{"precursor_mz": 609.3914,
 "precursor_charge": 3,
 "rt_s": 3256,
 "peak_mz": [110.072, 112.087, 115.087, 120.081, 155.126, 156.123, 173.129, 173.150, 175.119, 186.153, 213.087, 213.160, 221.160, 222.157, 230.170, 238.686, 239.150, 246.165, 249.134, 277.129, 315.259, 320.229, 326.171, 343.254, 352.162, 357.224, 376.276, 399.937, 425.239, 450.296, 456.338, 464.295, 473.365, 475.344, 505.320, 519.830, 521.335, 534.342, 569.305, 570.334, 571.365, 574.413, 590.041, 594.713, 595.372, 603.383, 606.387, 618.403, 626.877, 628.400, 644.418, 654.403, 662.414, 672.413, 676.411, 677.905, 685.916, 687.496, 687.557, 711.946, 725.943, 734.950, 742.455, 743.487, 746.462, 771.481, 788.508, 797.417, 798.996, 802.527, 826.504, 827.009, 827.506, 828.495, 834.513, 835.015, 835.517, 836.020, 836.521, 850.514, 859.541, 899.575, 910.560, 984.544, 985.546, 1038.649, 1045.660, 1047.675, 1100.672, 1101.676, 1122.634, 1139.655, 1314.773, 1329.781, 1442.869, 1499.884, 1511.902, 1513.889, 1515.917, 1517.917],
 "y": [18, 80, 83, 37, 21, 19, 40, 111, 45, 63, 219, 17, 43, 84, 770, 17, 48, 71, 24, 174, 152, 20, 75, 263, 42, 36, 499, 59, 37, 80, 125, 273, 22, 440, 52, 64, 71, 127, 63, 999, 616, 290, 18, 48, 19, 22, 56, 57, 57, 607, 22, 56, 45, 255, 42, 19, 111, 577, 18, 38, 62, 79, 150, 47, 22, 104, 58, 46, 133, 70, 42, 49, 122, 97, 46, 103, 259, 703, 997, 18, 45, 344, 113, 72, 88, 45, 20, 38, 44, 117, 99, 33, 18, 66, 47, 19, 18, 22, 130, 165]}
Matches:
  [TMT6plex]-LLDTVRPDIVVK[TMT6plex], confident
Modifications: a TMT 6/10/11-plex tag on the N-terminus and a TMT 6/10/11-plex tag on K12
Formula: C78[13C]8H150N18[15N]2O22
Precursor mass error: +4.4 ppm
Explained intensity: 59%
Cleavages seen: 11 of 11
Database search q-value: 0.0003
Protein: F-box only protein 6 (Fbxo6, Q923V4)
Residues: 148-159
Peaks accounted for: 112.087: imm R-NH3 | 213.087: int(PD) | 213.160: int(IV) | 230.170: intact tag | 315.259: a1 | 326.171: int(PDI) | 343.254: b1 | 357.224: int(TVR) | 376.276: y1 | 425.239: int(PDIV) | 450.296: y6^2+ | 456.338: b2 | 464.295: b6^2+ | 475.344: y2 | 519.830: y7-NH3^2+ | 570.334: b8^2+ | 571.365: b3 | 574.413: y3 | 603.383: prec-H2O^3+ | 626.877: b9^2+ | 628.400: y9^2+ | 644.418: a4 | 654.403: b4-H2O | 672.413: b4 | 676.411: b10^2+ | 685.916: y10^2+ | 687.496: y4 | 725.943: b11^2+ | 742.455: y11^2+ | 743.487: a5 | 771.481: b5 | 802.527: y5 | 899.575: y6 | 910.560: b6-NH3 | 1038.649: y7-NH3 | 1122.634: b8-NH3 | 1139.655: b8

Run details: In terms of species, the sample is from Rattus norvegicus. Enzyme: trypsin. How were the spectra acquired? On Q Exactive, using HCD.